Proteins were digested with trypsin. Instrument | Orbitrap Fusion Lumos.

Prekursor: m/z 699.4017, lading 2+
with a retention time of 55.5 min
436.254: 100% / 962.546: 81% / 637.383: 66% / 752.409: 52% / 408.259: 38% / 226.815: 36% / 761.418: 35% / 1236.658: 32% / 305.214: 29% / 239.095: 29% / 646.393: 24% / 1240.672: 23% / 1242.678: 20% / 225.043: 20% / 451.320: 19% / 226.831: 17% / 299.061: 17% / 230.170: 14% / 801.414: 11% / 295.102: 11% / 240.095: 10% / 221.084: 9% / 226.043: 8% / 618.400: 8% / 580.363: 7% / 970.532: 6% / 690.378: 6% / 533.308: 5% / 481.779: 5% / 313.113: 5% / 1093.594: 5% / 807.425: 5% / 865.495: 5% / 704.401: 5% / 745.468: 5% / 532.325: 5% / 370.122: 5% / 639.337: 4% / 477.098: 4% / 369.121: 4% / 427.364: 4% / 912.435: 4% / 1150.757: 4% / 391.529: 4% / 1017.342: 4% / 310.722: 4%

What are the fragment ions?
305.214: whole tag, 408.259: a1, 436.254: b1, 451.320: y1, 481.779: y6++, 533.308: b2, 580.363: y2, 618.400: a3, 637.383: y3, 646.393: b3, 752.409: y4, 761.418: b4, 801.414: b5-NH3, 865.495: y5, 962.546: y6

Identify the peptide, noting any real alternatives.
[+304.2071]-MPIN[+0.9840]GEK[+304.2071]
Certainty: 99%

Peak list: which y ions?
y1, y2, y3, y4, y5 and y6.

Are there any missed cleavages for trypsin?
Missed sites: 0.